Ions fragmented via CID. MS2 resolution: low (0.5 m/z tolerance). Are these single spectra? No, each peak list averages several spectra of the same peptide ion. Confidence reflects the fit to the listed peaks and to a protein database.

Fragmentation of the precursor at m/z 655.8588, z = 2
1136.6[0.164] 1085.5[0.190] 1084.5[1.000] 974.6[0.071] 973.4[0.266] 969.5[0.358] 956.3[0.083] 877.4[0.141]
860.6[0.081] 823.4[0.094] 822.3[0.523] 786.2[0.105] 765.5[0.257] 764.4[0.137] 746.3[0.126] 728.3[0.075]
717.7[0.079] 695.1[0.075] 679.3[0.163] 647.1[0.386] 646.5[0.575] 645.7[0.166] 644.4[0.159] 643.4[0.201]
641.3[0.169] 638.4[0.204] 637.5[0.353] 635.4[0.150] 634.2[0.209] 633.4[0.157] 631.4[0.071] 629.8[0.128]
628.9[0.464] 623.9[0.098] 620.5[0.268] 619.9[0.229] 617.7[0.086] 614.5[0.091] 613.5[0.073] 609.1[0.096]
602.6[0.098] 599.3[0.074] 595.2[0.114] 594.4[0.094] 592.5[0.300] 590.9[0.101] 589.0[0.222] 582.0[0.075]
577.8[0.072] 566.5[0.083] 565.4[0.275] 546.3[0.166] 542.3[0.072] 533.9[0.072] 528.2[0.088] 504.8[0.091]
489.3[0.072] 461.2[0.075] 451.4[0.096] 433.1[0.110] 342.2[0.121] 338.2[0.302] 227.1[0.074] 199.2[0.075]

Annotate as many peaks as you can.
a2 199.2, b2 227.1, y2 338.2, b3 342.2, y3 451.4, a4 461.2, b4 489.3, b5-H2O 528.2, y9-H2O^2 533.9, b5 546.3, y4 565.4, y4 M+1 566.5, y10^2 599.3, a6 631.4, b6-H2O 641.3, p-H2O^2 646.5, b7-H2O 728.3, b7 746.3, y6 765.5, y7 822.3, y7 M+1 823.4, b8 860.6, y8 969.5, b9 973.4, b9 M+1 974.6, y9 1084.5, y9 M+1 1085.5, b10 1136.6

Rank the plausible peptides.
IIDFGLSNLYR
Match probability: 0.99

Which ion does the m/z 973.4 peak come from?
The ion b9 accounts for m/z 973.4: the first 9 residues (IIDFGLSNL), charge 1+.

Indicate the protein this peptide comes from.
Protein kinase kin1 (kin1, P22987), residues 282 to 292.